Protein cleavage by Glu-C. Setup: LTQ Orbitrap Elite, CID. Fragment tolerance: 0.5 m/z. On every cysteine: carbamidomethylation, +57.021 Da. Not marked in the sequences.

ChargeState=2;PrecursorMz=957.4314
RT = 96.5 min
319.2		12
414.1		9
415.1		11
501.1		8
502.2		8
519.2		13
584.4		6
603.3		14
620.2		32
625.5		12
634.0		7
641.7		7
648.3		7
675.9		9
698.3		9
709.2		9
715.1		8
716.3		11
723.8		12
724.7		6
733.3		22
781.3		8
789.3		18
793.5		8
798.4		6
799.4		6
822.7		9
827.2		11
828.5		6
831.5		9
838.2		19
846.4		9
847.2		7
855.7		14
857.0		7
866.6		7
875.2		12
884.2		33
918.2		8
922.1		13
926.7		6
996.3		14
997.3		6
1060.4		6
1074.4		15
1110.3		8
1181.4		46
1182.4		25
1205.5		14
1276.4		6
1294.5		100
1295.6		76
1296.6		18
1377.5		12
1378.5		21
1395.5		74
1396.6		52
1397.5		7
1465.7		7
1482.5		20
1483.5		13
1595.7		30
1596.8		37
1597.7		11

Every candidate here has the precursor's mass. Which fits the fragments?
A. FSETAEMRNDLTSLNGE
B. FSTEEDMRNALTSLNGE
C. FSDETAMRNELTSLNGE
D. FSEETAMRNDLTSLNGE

FSTEEDMRNALTSLNGE (B). Matched ions (b and y): 16 for A, 21 for B, 14 for C and 15 for D.

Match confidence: firm, 99%
Fragment matches: 319.2 y3+, 414.1 y4-H2O+, 415.1 y4-NH3+, 501.1 y5-H2O+, 502.2 y5-NH3+, 519.2 y5+, 603.3 y11++ or y6-NH3+, 620.2 y6+, 698.3 b12++, 709.2 b6+, 716.3 y7-NH3+ or y13-H2O++, 733.3 y7+, 798.4 b14++, 831.5 y15-H2O++, 884.2 y16++ or b16++, 996.3 b8+, 997.3 b8+ isotope, 1074.4 y10+, 1110.3 b9+, 1181.4 b10+, 1182.4 b10+ isotope, 1205.5 y11+, 1276.4 b11-H2O+, 1294.5 b11+, 1295.6 b11+ isotope, 1377.5 b12-H2O+, 1378.5 b12-NH3+, 1395.5 b12+, 1396.6 b12+ isotope, 1465.7 b13-NH3+, 1482.5 b13+, 1483.5 b13+ isotope, 1595.7 b14+, 1596.8 b14+ isotope